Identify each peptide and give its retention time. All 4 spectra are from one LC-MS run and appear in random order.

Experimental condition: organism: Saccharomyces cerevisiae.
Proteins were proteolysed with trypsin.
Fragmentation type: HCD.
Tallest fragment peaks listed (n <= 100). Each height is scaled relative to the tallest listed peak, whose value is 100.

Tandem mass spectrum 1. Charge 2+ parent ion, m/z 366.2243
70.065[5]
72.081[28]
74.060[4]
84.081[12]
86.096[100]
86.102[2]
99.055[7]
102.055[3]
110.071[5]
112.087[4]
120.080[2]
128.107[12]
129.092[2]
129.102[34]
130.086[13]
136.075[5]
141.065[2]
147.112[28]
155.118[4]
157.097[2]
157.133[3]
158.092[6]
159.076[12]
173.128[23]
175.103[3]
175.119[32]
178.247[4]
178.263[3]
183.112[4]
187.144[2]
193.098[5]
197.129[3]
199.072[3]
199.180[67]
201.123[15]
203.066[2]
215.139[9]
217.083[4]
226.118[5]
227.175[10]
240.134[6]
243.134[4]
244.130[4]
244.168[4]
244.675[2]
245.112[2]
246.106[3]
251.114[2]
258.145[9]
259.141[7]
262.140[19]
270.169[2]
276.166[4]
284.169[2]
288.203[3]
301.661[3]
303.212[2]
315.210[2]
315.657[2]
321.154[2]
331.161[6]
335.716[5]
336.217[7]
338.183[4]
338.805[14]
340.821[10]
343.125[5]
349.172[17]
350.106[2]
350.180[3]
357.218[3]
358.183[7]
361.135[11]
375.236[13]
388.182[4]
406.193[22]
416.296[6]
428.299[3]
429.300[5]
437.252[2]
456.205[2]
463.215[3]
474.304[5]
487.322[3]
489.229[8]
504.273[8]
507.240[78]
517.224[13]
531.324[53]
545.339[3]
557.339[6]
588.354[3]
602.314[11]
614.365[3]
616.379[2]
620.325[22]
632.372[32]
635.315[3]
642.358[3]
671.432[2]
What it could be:
- VTGVVTR (almost certain)
Fragment ions: imm V = 72.081, imm T = 74.060, imm R-NH3 = 112.087, y1-NH3 = 158.092, a2 = 173.128, y1 = 175.119, b2-H2O = 183.112, b2 = 201.123, b3-H2O = 240.134, b3 = 258.145, y2-NH3 = 259.141, y2 = 276.166, y3 = 375.236, y4 = 474.304, y5 = 531.324, y6-H2O = 614.365, y6 = 632.372
Elution time: 44.8 minutes

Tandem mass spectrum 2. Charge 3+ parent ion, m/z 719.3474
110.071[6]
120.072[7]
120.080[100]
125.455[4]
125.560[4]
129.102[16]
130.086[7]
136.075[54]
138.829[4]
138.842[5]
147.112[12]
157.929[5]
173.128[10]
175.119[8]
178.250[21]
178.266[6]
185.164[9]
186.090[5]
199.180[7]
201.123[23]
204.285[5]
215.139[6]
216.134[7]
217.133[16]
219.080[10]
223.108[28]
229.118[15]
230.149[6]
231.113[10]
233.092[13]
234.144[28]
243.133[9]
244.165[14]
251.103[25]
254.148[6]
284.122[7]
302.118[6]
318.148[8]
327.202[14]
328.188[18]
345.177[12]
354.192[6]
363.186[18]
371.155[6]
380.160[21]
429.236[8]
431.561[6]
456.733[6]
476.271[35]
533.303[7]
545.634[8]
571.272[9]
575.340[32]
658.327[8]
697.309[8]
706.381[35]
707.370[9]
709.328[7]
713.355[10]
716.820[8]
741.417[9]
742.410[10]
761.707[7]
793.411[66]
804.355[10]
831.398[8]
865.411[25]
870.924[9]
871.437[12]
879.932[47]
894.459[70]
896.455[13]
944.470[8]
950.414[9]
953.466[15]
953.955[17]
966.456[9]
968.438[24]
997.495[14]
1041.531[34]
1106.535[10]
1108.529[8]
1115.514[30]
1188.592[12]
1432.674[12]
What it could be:
- YSFPTKDEFFTSMVLESK (almost certain)
Fragment ions: imm F = 120.080, y1-H2O = 129.102, y1-NH3 = 130.086, imm Y = 136.075, y1 = 147.112, int. LE-CO = 215.139, y2-H2O = 216.134, int. SM = 219.080, a2 = 223.108, int. TK = 230.149, b2-H2O = 233.092, y2 = 234.144, int. LE = 243.133, b2 = 251.103, int. SMV = 318.148, int. PTK = 327.202, y3-H2O = 345.177, y3 = 363.186, b3-H2O = 380.160, int. VLES = 429.236, y4 = 476.271, int. PTKDE = 571.272, y5 = 575.340, y6 = 706.381, b12-H2O(2+) = 716.820, y7 = 793.411, y14(2+) = 831.398, y15-H2O(2+) = 870.924, y15(2+) = 879.932, y8 = 894.459, y16-H2O(2+) = 944.470, b8-H2O = 950.414, y16(2+) = 953.466, b8 = 968.438, y9 = 1041.531, b9 = 1115.514, y10 = 1188.592, y12 = 1432.674
Elution time: 102.3 minutes

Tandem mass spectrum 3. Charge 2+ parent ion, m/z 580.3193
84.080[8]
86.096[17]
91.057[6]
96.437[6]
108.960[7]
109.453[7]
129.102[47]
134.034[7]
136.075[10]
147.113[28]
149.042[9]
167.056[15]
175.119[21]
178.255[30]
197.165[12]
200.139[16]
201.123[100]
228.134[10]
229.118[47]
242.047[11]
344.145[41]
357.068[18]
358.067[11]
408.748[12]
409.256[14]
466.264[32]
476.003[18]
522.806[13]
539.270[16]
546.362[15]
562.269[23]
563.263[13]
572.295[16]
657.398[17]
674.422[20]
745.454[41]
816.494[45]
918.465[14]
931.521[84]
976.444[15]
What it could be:
- DLDAAQGTLKK (almost certain)
Fragment ions: imm K-NH3 = 84.080, imm L/I = 86.096, y1-H2O = 129.102, y1 = 147.113, a2 = 201.123, b2 = 229.118, b3 = 344.145, y8(2+) = 408.748, y9(2+) = 466.264, y10(2+) = 522.806, y5 = 546.362, y6-NH3 = 657.398, y6 = 674.422, y7 = 745.454, y8 = 816.494, y9 = 931.521
Elution time: 53.7 minutes

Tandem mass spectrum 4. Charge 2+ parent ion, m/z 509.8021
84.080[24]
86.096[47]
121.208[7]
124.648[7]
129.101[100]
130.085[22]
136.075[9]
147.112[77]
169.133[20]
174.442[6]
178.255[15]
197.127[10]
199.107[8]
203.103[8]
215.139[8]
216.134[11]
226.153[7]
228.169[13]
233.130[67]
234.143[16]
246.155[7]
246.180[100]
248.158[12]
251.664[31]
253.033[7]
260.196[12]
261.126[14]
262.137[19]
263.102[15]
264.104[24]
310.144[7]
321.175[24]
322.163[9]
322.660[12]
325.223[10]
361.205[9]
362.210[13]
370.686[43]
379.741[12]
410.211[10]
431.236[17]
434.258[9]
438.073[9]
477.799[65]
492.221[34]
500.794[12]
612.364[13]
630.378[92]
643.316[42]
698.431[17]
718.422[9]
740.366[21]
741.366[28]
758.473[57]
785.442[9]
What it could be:
- M(+15.99)IKPVISSK (almost certain)
Fragment ions: imm K-NH3 = 84.080, imm L/I = 86.096, y1-H2O = 129.101, y1-NH3 = 130.085, y1 = 147.112, b2-CH4SO = 197.127, y2-H2O = 216.134, a2 = 233.130, y2 = 234.143, b2 = 261.126, y3 = 321.175, b3-CH4SO = 325.223, y7(2+) = 379.741, y4 = 434.258, precursor-CH4SO(2+) = 477.799, precursor-H2O(2+) = 500.794, y6-H2O = 612.364, y6 = 630.378, y7 = 758.473
Elution time: 50.3 minutes